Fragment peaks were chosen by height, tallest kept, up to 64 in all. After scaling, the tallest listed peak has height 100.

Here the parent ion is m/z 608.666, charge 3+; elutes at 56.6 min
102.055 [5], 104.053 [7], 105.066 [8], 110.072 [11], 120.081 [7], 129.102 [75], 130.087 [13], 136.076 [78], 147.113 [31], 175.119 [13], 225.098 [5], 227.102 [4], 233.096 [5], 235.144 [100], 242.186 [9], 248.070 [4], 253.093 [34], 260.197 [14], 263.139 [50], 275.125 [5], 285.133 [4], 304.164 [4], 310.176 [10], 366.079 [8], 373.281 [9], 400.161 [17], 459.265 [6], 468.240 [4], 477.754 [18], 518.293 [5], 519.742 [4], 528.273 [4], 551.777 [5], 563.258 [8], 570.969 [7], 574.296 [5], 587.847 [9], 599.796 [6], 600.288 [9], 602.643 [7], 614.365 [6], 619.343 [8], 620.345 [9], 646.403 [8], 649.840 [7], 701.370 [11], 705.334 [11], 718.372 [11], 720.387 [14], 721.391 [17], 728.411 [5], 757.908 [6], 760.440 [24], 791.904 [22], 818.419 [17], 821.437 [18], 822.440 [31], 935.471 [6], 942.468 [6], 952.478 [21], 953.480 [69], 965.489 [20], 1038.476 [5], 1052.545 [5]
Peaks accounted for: 102.055 -> immonium E | 110.072 -> immonium H | 120.081 -> immonium F | 129.102 -> y1-H2O | 130.087 -> y1-NH3 | 136.076 -> immonium Y | 147.113 -> y1 | 242.186 -> b2 | 310.176 -> y2 | 477.754 -> y8^2 | 528.273 -> y13^3 | 570.969 -> y14^3 | 649.840 -> y11^2 | 701.370 -> b12^2 | 718.372 -> y12^2 | 757.908 -> b13^2 | 791.904 -> y13^2
Assignment: LKFHTSRPESFAIYK (near certain)
Mods: none
Chemical formula: C86H130N22O22
Stretches of unproven order: T5-R7, P8-A12
Probably co-isolated: YVMTTTTLER, charge 2, m/z 607.81; its peaks: 175.119 -> y1 | 263.139 -> b2 | 304.164 -> y2 | 518.293 -> y4 | 619.343 -> y5 | 720.387 -> y6 | 821.437 -> y7 | 952.478 -> y8

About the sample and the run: Source organism: Mus musculus. For digestion, trypsin was used. These are HCD spectra acquired on Q Exactive HF-X.